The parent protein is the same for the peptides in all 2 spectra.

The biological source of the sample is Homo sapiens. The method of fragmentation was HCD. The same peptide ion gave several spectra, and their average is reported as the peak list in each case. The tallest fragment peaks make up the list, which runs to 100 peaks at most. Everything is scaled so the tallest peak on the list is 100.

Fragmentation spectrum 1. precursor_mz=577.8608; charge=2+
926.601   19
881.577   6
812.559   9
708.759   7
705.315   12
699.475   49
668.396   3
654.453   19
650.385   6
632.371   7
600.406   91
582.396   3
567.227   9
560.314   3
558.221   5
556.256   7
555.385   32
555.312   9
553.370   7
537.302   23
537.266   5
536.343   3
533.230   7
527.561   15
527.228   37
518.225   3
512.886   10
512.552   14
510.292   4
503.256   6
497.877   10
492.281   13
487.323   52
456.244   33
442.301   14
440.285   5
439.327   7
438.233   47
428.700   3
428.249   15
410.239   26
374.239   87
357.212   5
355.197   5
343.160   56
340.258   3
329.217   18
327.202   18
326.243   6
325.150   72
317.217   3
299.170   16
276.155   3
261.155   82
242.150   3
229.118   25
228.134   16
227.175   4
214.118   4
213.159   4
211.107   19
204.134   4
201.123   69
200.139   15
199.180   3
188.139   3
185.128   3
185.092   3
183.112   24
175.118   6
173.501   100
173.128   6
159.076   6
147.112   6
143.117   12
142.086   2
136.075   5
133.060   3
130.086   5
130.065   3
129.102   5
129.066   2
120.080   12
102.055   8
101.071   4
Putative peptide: EVNLVLLLKN
Chance of being right: 0.99
Ions assigned:
m/z 133.060: y(1)
m/z 261.155: y(2)
m/z 374.239: y(3)
m/z 487.323: y(4)
m/z 600.406: y(5)
m/z 699.475: y(6)
m/z 812.559: y(7)
m/z 926.601: y(8)
m/z 229.118: b(2)
m/z 343.160: b(3)
m/z 456.244: b(4)
m/z 555.312: b(5)
m/z 668.396: b(6)
m/z 357.212: y(3)-NH3
m/z 211.107: b(2)-H2O
m/z 325.150: b(3)-H2O
m/z 438.233: b(4)-H2O
m/z 537.302: b(5)-H2O
m/z 650.385: b(6)-H2O
m/z 102.055: a(1)
m/z 201.123: a(2)
m/z 428.249: a(4)
m/z 199.180: LL-CO internal
m/z 200.139: NL-CO internal
m/z 213.159: LV internal
m/z 214.118: VN internal
m/z 227.175: LL internal
m/z 228.134: NL internal
m/z 326.243: LVL internal
m/z 327.202: VNL internal
m/z 340.258: LLL internal
m/z 439.327: LVLL internal
m/z 440.285: NLVL internal

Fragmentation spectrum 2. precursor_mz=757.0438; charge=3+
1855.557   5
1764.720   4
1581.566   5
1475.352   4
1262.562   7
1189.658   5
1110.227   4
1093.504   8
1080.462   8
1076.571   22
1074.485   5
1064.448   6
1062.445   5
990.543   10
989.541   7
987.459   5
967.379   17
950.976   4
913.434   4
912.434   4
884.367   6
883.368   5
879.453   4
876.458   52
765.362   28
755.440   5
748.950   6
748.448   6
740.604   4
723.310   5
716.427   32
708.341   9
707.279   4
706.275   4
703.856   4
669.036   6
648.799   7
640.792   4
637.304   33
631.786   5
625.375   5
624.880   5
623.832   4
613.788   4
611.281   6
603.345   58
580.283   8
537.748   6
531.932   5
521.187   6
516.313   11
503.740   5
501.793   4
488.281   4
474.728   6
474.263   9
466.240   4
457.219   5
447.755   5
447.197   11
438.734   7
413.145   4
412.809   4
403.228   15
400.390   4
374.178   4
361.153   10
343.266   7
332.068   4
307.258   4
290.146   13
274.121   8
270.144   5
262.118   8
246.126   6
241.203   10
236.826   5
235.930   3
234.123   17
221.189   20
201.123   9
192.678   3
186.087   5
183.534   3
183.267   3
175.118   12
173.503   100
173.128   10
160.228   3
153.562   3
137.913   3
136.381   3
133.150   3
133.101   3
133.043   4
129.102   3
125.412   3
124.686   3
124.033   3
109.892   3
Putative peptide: NFGQFEEDILSIC[+57.0215]LSILDR
Chance of being right: 0.99
Ions assigned:
m/z 175.118: y(1)
m/z 290.146: y(2)
m/z 403.228: y(3)
m/z 516.313: y(4)
m/z 603.345: y(5)
m/z 716.427: y(6)
m/z 876.458: y(7)
m/z 438.734: y(7)^2+
m/z 989.541: y(8)
m/z 1076.571: y(9)
m/z 1189.658: y(10)
m/z 262.118: b(2)
m/z 447.197: b(4)
m/z 723.310: b(6)
m/z 967.379: b(8)
m/z 1080.462: b(9)
m/z 706.275: b(6)-NH3
m/z 1062.445: b(9)-H2O
m/z 1262.562: b(11)-H2O
m/z 234.123: a(2)
m/z 361.153: SIC[+57.0215] internal
m/z 521.187: FEED internal
m/z 133.043: Imm-C(cam)

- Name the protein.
  Protein-glutamine gamma-glutamyltransferase E (TGM3, Q08188).

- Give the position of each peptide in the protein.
  NFGQFEEDILSICLSILDR (177-195), EVNLVLLLKN (498-507).

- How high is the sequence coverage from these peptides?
  Together they cover 29 out of 693 residues (4%).